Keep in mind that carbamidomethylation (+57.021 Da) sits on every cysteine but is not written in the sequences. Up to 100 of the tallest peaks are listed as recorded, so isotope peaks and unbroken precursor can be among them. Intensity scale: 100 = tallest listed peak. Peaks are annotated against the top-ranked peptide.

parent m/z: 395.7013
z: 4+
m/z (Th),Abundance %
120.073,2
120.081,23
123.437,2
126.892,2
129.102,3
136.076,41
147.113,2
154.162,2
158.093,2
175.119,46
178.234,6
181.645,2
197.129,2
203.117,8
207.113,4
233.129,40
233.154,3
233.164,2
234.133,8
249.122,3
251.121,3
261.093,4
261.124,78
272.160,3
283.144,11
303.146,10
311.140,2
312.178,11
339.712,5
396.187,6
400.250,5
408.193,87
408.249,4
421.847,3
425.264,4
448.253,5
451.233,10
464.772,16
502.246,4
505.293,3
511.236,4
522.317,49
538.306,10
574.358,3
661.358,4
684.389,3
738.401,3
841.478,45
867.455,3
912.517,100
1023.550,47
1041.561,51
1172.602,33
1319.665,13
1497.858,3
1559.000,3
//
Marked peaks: 120.081 imm. F | 136.076 imm. Y | 158.093 y1-NH3 | 175.119 y1 | 233.129 a2 | 234.133 a2 M+1 | 261.093 internal ME | 261.124 b2 | 283.144 internal YF-CO | 311.140 internal YF | 312.178 y2 | 339.712 y5^2 | 408.193 b3 | 425.264 y3 | 448.253 y7-NH3^2 | 505.293 y4-NH3 | 522.317 y4 | 841.478 y6 | 912.517 y7 | 1023.550 y8-H2O | 1041.561 y8 | 1172.602 y9 | 1319.665 y10
Best match: PYFMEAYRPIHR
Probability correct: 99%
Modified residues: none | Molecular formula: C74H106N20O17S | Calculated monoisotopic mass: 1578.7766 Da | Error: -0.3 ppm | Matched intensity: 84% | Bonds covered: 10 of 11 | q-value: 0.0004 | Observed mass: 1578.776 Da | Order not fixed by the main ion series: P1-Y2

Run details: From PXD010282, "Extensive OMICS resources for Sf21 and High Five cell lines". Organisms in this study: Spodoptera frugiperda and Trichoplusia ni. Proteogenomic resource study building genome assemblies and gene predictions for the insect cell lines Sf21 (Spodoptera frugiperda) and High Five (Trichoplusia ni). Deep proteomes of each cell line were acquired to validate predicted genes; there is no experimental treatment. Sample conditions: strain: High Five; material: cells; extract: tryptic peptides, high pH reversed-phase prefractionated; method: MaxQuant Andromeda peak list, HCD FTMS. Proteins were proteolysed with trypsin. Processing: isotope clusters collapsed and converted to charge 1; other peaks left as measured.